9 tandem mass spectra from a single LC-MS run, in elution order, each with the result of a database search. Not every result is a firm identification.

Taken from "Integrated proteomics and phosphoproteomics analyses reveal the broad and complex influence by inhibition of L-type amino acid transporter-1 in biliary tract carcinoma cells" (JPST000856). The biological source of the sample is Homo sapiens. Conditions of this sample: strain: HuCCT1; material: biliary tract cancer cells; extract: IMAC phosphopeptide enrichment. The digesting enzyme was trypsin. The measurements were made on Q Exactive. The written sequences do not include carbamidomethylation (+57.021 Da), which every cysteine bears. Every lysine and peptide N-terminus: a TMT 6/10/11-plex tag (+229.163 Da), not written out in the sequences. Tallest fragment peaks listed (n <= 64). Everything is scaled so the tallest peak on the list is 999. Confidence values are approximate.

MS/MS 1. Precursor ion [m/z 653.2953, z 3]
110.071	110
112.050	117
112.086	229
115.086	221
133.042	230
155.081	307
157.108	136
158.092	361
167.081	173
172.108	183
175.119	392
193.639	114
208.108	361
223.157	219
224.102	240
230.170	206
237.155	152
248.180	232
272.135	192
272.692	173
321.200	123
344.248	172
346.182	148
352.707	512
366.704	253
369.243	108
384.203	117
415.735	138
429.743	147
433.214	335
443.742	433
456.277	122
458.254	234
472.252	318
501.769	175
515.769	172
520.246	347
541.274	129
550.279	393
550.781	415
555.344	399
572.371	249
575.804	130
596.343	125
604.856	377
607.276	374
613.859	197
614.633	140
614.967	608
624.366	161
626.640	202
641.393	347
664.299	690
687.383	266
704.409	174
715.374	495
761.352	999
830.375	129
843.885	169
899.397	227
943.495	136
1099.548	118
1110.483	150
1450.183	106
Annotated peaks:
175.119  y1 +R
346.182  y4 +GGG
433.214  y5 +S
520.246  y6 +S
607.276  y7 +S
664.299  y8 +G
761.352  y9 +P
193.639  b1^2+ +R
237.155  b2^2+ +S
572.371  b3 +V
366.704  b4^2+ +C
443.742  b6^2+ +PG
943.495  b7 +G
472.252  b7^2+
515.769  b8^2+ +S
157.108  y1-H2O
158.092  y1-NH3
272.135  y3-NH3
208.108  y5-H2O^2+
830.375  y10-H3PO4
456.277  b2-NH3
555.344  b3-NH3
715.374  b4-NH3
1099.548  b9-H3PO4
550.279  b9-H3PO4^2+
155.081  internal PG
112.086  immonium R-NH3
133.042  immonium C(cam)
230.170  intact tag
550.781  b9-H3PO4^2+ 13C
Rank 1: RSVCPGGSS[Phospho]PGSSSGGGR (99%)
Chemical formula: C70[13C]4H126N26[15N]O31PS

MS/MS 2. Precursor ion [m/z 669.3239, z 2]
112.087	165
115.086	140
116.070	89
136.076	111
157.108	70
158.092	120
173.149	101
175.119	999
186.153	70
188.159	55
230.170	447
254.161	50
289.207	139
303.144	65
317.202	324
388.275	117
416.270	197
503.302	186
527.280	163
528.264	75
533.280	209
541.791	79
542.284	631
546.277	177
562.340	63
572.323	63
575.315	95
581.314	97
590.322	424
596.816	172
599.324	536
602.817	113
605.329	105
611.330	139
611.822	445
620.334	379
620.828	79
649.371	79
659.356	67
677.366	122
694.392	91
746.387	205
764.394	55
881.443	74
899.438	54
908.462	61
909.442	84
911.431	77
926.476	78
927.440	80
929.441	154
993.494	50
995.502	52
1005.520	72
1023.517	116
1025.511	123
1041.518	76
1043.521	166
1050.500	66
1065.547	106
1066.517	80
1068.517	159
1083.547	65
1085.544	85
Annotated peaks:
175.119  y1 +R
317.202  b1 +S
416.270  b2 +V
503.302  b3 +S
677.366  b5 +SS
157.108  y1-H2O
158.092  y1-NH3
572.323  b4-H2O
659.356  b5-H2O
746.387  b6-H3PO4
909.442  b7-H3PO4
1065.547  b8-H3PO4
533.280  b8-H3PO4^2+
289.207  a1
388.275  a2
649.371  a5
620.334  precursor-H3PO4^2+
112.087  immonium R-NH3
136.076  immonium Y
230.170  intact tag
Rank 1: SVSSSS[Phospho]YRR (80%); or SVSSS[Phospho]SYRR (10%)

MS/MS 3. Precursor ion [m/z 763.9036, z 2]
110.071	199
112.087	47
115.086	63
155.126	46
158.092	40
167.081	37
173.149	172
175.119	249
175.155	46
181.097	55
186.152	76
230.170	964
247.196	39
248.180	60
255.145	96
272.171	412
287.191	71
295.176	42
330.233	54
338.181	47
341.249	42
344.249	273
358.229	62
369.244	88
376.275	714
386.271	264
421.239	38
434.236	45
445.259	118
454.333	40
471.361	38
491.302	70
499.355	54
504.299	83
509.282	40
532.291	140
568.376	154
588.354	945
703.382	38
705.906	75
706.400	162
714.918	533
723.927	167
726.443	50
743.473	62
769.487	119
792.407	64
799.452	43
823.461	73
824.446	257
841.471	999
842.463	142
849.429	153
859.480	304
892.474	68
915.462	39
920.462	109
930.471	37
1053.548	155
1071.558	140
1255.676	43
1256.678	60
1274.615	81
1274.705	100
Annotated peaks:
376.275  y1 +K
491.302  y2 +D
588.354  y3 +P
703.382  y4 +D
386.271  b1 +R
499.355  b2 +I
930.471  y7-H3PO4
568.376  b3-H3PO4
726.443  b5-H3PO4
841.471  b6-H3PO4
421.239  b6-H3PO4^2+
1053.548  b8-H3PO4
471.361  a2
714.918  precursor-H3PO4^2+
112.087  immonium R-NH3
230.170  intact tag
Rank 1: RIS[Phospho]SADPDK (70%); or RISS[Phospho]ADPDK (30%)

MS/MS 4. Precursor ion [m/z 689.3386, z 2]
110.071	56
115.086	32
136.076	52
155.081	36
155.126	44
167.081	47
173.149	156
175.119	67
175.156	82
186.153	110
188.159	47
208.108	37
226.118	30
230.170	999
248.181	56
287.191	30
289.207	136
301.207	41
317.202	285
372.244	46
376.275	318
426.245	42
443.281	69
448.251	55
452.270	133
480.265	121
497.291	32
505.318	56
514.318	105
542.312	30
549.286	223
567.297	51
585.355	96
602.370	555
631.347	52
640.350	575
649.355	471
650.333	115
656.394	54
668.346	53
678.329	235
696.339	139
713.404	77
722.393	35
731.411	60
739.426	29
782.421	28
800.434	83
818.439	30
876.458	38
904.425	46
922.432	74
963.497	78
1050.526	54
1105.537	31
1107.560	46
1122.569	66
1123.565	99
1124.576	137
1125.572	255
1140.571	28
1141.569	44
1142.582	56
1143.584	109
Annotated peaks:
376.275  y1 +K
505.318  y2 +E
602.370  y3 +P
731.411  y4 +E
317.202  b1 +S
480.265  b2 +Y
713.404  y4-H2O
800.434  y5-H3PO4
963.497  y6-H3PO4
549.286  b3-H3PO4
678.329  b4-H3PO4
904.425  b6-H3PO4
289.207  a1
452.270  a2
640.350  precursor-H3PO4^2+
136.076  immonium Y
230.170  intact tag
Rank 1: SYS[Phospho]EPEK (99%)
Chemical formula: C52[13C]8H95N10[15N]2O22P

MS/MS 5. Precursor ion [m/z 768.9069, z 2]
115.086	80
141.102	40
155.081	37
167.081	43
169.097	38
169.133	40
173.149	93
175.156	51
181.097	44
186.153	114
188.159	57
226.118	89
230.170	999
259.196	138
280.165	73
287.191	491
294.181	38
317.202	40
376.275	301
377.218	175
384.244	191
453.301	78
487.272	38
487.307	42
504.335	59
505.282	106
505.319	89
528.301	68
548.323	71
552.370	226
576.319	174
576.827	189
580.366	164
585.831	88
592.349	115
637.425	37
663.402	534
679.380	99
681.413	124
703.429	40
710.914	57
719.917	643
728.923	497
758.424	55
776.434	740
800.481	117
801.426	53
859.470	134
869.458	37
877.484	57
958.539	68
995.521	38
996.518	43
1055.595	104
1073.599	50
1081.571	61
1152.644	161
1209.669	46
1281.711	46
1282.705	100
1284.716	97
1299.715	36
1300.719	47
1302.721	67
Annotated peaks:
376.275  y1 +K
505.319  y2 +E
592.349  y3 +S
679.380  y4 +S
776.434  y5 +P
287.191  b1 +G
384.244  b2 +P
580.366  b4 +PV
487.307  y2-H2O
758.424  y5-H2O
859.470  y6-H3PO4
958.539  y7-H3PO4
1055.595  y8-H3PO4
528.301  y8-H3PO4^2+
1152.644  y9-H3PO4
576.827  y9-H3PO4^2+
663.402  b5-H3PO4
259.196  a1
453.301  a3
552.370  a4
719.917  precursor-H3PO4^2+
294.181  internal PPV
230.170  intact tag
Rank 1: GPPVT[Phospho]PSSEK (99%)
Chemical formula: C59[13C]8H112N13[15N]2O23P

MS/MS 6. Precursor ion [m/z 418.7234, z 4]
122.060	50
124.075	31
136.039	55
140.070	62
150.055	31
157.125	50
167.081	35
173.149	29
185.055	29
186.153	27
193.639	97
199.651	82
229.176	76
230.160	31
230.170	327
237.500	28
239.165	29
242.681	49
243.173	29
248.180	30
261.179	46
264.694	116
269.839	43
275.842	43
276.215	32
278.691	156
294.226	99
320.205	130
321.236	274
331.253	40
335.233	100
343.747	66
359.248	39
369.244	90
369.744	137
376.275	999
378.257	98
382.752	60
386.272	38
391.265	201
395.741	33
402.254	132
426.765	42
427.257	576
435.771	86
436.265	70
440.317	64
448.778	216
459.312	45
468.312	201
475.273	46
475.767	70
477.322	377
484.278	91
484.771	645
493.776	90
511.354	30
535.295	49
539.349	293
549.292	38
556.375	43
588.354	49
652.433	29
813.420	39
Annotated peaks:
376.275  y1 +K
477.322  y2 +T
239.165  y2^2+
386.272  b1 +R
193.639  b1^2+
243.173  b2^2+ +V
556.375  b3 +A
278.691  b3^2+
335.233  b4^2+ +L
359.248  y1-NH3
459.312  y2-H2O
230.160  y2-H2O^2+
588.354  y3-H2O
468.312  b2-NH3
539.349  b3-NH3
652.433  b4-NH3
369.744  b5-H3PO4^2+
427.257  b6-H3PO4^2+
484.771  b7-H3PO4^2+
549.292  b8-H3PO4^2+
230.170  intact tag
Rank 1: RVALS[Phospho]DDETK (99%)
Chemical formula: C62[13C]8H121N16[15N]2O26P

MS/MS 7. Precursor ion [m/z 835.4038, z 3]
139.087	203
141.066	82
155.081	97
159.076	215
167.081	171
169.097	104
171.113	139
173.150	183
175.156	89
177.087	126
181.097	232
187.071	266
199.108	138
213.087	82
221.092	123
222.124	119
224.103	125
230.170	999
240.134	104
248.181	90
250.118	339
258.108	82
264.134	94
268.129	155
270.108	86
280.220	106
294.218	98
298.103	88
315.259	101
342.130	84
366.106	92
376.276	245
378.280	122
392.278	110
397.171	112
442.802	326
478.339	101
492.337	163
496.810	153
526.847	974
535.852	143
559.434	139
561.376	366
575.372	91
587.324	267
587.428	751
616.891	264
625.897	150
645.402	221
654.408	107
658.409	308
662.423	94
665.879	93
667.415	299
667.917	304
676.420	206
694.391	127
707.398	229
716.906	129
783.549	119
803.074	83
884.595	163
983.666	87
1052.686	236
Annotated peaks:
177.087  y2 +AS
587.428  b1 +K
294.218  b1^2+
783.549  b3 +PV
392.278  b3^2+
884.595  b4 +T
442.802  b4^2+
983.666  b5 +V
492.337  b5^2+
159.076  y2-H2O
1052.686  b6-H3PO4
526.847  b6-H3PO4^2+
575.372  b7-H3PO4^2+
625.897  b8-H3PO4^2+
665.879  b8-H2O^2+
676.420  b9-H3PO4^2+
559.434  a1
258.108  internal GEA
366.106  internal S[Phospho]PT
230.170  intact tag
Rank 1: KPVTVS[Phospho]PTTPTS[Phospho]PTEGEAS (65%); or KPVTVS[Phospho]PTTPTSPT[Phospho]EGEAS (15%); or KPVTVS[Phospho]PTTPT[Phospho]SPTEGEAS (10%)

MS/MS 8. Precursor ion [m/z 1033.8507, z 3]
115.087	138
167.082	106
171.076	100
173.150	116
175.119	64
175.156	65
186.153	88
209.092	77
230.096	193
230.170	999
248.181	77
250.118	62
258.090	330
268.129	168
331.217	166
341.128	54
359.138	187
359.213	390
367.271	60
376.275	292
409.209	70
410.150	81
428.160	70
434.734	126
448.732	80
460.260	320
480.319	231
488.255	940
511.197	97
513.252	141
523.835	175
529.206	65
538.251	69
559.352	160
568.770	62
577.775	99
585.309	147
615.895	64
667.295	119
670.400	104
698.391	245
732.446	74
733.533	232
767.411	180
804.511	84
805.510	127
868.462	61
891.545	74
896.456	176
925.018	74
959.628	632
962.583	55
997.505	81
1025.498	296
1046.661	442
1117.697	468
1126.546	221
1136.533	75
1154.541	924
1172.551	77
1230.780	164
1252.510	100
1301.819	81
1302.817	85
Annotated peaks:
376.275  y1 +K
733.533  y2 +K
367.271  y2^2+
959.628  y4 +PE
480.319  y4^2+
1046.661  y5 +S
523.835  y5^2+
1117.697  y6 +A
559.352  y6^2+
1230.780  y7 +I
615.895  y7^2+
1301.819  y8 +A
359.213  b1 +E
488.255  b2 +E
585.309  b3 +P
698.391  b4 +L
1252.510  b8
767.411  b5-H3PO4
896.456  b6-H3PO4
1025.498  b7-H3PO4
1154.541  b8-H3PO4
331.217  a1
460.260  a2
670.400  a4
230.096  internal PC-CO
258.090  internal PC
341.128  internal PCT-H2O
359.138  internal PCT
230.170  intact tag
1302.817  y8 13C
Rank 1: EEPLS[Phospho]EEEPCTSTAIASPEKK (99%)
Chemical formula: C121[13C]12H219N27[15N]3O49PS

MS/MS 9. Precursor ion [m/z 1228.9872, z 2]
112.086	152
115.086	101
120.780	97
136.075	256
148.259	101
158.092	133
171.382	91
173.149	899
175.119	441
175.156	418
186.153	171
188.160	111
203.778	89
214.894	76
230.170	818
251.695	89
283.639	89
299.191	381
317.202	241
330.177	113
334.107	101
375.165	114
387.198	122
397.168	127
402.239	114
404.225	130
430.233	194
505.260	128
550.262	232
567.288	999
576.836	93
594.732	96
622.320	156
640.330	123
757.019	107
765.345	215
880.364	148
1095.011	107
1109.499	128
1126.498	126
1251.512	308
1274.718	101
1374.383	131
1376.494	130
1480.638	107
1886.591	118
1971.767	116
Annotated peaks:
175.119  y1 +R
404.225  y4 +GTA
567.288  y5 +Y
1251.512  y11
397.168  b1 +S[Phospho]
158.092  y1-NH3
330.177  y3-NH3
387.198  y4-NH3
550.262  y5-NH3
430.233  b2-H3PO4
765.345  b5-H3PO4
880.364  b6-H3PO4
334.107  internal MSD
112.086  immonium R-NH3
136.075  immonium Y
230.170  intact tag
Rank 1: S[Phospho]MGYDDLDYGMMSDYGTAR (90%)
Chemical formula: C97[13C]4H151N23[15N]O39PS3